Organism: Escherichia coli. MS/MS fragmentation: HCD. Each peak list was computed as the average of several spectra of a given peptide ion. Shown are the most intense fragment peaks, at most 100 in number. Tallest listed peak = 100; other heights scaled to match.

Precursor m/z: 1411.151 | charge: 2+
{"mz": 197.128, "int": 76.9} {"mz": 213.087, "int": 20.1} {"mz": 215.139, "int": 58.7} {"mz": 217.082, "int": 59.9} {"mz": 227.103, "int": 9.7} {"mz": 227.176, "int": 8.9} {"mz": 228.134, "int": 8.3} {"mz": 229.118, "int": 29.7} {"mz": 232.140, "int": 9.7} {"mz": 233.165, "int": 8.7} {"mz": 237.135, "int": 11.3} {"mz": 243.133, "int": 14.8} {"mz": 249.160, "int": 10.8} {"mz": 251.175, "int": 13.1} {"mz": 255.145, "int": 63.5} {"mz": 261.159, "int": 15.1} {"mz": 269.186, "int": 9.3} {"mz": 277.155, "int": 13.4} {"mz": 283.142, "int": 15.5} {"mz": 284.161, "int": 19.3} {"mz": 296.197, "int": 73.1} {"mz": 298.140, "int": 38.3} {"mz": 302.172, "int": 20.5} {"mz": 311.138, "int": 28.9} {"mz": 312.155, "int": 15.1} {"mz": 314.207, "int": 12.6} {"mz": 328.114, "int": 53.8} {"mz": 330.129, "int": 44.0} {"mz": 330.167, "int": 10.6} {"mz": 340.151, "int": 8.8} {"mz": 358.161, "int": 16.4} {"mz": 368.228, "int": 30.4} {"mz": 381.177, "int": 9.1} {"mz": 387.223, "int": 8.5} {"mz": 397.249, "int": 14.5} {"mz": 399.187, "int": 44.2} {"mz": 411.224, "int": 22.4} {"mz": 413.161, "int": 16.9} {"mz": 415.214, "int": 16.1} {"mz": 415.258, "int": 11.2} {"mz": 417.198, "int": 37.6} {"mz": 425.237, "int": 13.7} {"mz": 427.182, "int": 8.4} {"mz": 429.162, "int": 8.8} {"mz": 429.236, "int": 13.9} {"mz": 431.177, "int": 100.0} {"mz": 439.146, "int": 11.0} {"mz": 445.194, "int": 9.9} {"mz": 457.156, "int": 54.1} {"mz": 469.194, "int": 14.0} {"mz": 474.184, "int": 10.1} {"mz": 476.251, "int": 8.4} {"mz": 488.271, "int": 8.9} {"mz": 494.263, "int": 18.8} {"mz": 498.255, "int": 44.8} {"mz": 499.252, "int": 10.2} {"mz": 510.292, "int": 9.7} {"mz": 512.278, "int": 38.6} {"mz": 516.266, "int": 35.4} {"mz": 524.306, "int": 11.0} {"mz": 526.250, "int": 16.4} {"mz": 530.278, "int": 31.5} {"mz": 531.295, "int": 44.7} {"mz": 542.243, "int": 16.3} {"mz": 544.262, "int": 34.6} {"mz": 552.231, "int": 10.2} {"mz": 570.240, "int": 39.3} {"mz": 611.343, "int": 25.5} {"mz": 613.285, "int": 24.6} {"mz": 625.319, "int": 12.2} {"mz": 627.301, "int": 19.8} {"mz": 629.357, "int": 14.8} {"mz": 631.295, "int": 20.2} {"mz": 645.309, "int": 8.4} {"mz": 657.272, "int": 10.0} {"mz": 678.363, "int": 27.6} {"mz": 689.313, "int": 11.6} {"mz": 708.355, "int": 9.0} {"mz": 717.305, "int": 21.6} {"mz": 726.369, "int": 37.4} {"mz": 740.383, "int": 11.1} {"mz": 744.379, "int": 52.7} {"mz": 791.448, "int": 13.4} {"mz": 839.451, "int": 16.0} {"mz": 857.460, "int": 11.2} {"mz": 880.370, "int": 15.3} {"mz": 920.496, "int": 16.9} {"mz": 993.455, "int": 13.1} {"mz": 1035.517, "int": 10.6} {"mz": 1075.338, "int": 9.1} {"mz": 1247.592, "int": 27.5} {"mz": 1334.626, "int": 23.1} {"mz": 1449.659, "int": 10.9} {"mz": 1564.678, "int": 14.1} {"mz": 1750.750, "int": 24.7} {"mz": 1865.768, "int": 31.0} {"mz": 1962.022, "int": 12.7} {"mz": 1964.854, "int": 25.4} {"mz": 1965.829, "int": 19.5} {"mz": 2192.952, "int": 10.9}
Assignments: 255.145 y2+ | 368.228 y3+ | 531.295 y4+ | 678.363 y5+ | 791.448 y6+ | 920.496 y7+ | 1035.517 y8+ | 1247.592 y10+ | 1334.626 y11+ | 1449.659 y12+ | 1564.678 y13+ | 1750.750 y15+ | 1865.768 y16+ | 1964.854 y17+ | 2192.952 y19+ | 215.139 b2+ | 314.207 b3+ | 415.258 b4+ | 530.278 b5+ | 629.357 b6+ | 744.379 b7+ | 857.460 b8+ | 237.135 y2-H2O+ | 197.128 b2-H2O+ | 296.197 b3-H2O+ | 397.249 b4-H2O+ | 512.278 b5-H2O+ | 611.343 b6-H2O+ | 726.369 b7-H2O+ | 839.451 b8-H2O+ | 284.161 TVT-H2O internal | 302.172 TVT internal | 328.114 PDD internal | 330.129 DVD internal | 340.151 DEL-H2O internal | 358.161 DEL internal | 415.214 VTDV internal | 417.198 TVTD internal | 431.177 TDVD internal | 457.156 PDDE internal | 570.240 PDDEL internal | 717.305 PDDELF internal | 1965.829 y17+ M+1
Matches:
* ITVTDVDIVDGEDDSPDDELFYLVH 99%
Mods: none
Monoisotopic mass: 2820.2865 Da
Matched intensity: 58%
Stretches of unproven order: I1-T2, G11-E12, P16-D17, V24-H25